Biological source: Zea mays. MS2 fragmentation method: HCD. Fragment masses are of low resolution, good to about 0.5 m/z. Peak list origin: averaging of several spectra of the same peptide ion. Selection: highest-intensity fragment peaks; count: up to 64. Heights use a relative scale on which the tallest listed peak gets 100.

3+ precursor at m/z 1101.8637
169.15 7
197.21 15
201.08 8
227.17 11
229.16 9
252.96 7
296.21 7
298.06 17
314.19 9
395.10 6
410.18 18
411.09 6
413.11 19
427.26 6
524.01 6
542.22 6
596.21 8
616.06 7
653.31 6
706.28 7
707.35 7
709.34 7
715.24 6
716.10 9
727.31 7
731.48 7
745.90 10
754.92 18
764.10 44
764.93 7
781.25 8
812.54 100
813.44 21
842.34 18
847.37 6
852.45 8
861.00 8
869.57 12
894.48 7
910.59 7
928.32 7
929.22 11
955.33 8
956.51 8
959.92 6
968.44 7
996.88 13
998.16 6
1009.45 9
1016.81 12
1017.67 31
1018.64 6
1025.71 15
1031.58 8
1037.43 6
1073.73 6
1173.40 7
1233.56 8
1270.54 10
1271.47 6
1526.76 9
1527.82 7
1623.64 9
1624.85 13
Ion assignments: 201.08 = a2 | 229.16 = b2 | 252.96 = y2 | 298.06 = b3-18 | 395.10 = b4-18 | 413.11 = b4 | 542.22 = b5 | 596.21 = y7 | 653.31 = y8 | 715.24 = y15(2+) | 754.92 = y23(3+) | 764.10 = y16(2+) | 781.25 = y9 | 812.54 = y17(2+) | 842.34 = b9 | 861.00 = y18-18(2+) | 894.48 = y10 | 910.59 = y19-18(2+) | 929.22 = b10 or b19-18(2+) | 959.92 = y20-18(2+) | 996.88 = y31(3+) | 1017.67 = y21(2+) | 1031.58 = y11 | 1233.56 = y13 | 1270.54 = b13 | 1271.47 = b13 iso1 | 1526.76 = y16 | 1527.82 = y16 iso1 | 1623.64 = y17
Ranked matches:
1. EVSPEADGGSLDIPVVN(deam)PPPVSDHIQGGGGATHP - 99%
Mods: deamidation on N17 | Theoretical neutral mass: 3302.5691 Da | Cleavages seen: 17 of 33 | Order taken from the database: E1-V2, A6-G9, S10-L11, D12-I13, P14-N17, P20-V21, S22-D23, G28-T32, H33-P34